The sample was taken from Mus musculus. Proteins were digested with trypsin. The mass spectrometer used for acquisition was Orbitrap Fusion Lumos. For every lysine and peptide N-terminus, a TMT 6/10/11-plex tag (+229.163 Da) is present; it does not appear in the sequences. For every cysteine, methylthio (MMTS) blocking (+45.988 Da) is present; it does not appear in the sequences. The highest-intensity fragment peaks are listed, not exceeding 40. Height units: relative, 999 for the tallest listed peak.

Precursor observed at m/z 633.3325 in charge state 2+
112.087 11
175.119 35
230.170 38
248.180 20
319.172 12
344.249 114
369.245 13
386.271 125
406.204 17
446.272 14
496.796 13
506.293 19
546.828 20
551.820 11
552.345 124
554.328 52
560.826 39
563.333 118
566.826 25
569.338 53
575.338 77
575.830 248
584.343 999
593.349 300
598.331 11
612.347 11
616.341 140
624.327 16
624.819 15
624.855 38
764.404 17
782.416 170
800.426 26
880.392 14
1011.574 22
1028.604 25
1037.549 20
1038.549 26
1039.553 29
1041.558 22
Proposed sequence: RPS[Phospho]PISGSR
Confidence in the match: almost certain
Formula: C47[13C]4H90N16[15N]O18P | Theoretical neutral mass: 1264.6492 Da | From protein: PCF11 cleavage and polyadenylation factor subunit (Pcf11, A0A9S4HM55) | Organism: Mus musculus | Neutral mass: 1264.650 Da | Order not fixed by the main ion series: P2-S3, P4-I5, G7-S8
Assigned peaks:
112.087 11 immonium R-NH3
175.119 35 y1
230.170 38 intact tag
248.180 20 n/a
319.172 12 y3
344.249 114 n/a
369.245 13 n/a
386.271 125 b1
406.204 17 y4
446.272 14 n/a
496.796 13 n/a
506.293 19 n/a
546.828 20 n/a
551.820 11 n/a
552.345 124 b3-H3PO4
554.328 52 n/a
560.826 39 n/a
563.333 118 n/a
566.826 25 n/a
569.338 53 n/a
575.338 77 n/a
575.830 248 n/a
584.343 999 parent-H3PO4++
593.349 300 n/a
598.331 11 y6-H2O
612.347 11 n/a
616.341 140 y6
624.327 16 parent-H2O++
624.819 15 parent-NH3++
624.855 38 n/a
764.404 17 n/a
782.416 170 y8-H3PO4
800.426 26 n/a
880.392 14 y8
1011.574 22 n/a
1028.604 25 n/a
1037.549 20 n/a
1038.549 26 n/a
1039.553 29 n/a
1041.558 22 n/a